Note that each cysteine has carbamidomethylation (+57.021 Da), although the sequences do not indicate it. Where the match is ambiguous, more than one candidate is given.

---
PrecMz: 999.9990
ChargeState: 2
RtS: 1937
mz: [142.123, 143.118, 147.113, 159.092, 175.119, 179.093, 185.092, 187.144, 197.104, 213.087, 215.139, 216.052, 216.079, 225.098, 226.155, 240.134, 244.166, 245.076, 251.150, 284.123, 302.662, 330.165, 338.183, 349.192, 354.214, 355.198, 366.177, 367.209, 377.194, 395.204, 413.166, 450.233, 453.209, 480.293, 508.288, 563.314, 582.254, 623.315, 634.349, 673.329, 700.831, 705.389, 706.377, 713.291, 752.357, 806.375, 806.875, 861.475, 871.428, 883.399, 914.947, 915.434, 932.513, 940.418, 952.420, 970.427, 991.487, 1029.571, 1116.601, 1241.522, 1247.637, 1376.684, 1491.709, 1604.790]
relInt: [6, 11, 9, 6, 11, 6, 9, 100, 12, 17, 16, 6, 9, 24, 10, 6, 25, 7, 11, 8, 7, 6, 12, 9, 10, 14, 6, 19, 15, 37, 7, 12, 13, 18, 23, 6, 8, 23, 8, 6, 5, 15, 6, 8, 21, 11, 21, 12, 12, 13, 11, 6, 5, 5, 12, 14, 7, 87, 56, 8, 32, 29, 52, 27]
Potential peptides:
1. AVSHLDEMSPAGVAALTSSR - 99%
Monoisotopic mass: 1997.9840 Da
Error: -0.3 ppm
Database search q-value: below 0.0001
Protein: Probable imidazolonepropionase (EmuJ_001045500, A0A068YKP8)
Location: 288-307
Protein's organism: Echinococcus multilocularis
Measured neutral mass: 1997.983 Da
Fragment annotation:
y1	175.119
y4	450.233
y5	563.314
y6	634.349
y7	705.389
y9	861.475
y10	932.513
y11	1029.571
y12	1116.601
y13	1247.637
y14	1376.684
y15	1491.709
y16	1604.790
y17^2+	871.428
y18^2+	914.947
b4	395.204
b5	508.288
b6	623.315
b7	752.357
b8	883.399
b9	970.427
b3-18	240.134
b4-18	377.194
b9-18	952.420
a2	143.118
a4	367.209
a5	480.293
precursor-17^2+	991.487
SP internal	185.092
LT-28 internal	187.144
SH-28 internal	197.104
LT internal	215.139
SH internal	225.098
DE internal	245.076
HL internal	251.150
SHL internal	338.183
HLD internal	366.177
SHLD internal	453.209

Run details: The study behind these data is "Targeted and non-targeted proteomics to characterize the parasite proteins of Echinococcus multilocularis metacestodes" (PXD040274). The sample was sourced from Echinococcus multilocularis. Vesicle tissue lysed in 8 M urea, reduced, alkylated, short SDS-PAGE, lane cut into five slices, in-gel trypsin digestion; nanoLC C18 40-min gradient on Q Exactive, data-dependent top-10 label-free acquisition. Sample details: material: metacestode vesicle tissue; method: nanoLC C18, Q Exactive, data-dependent label-free. The protein sample was treated with trypsin for digestion. Note that fragmentation was by HCD.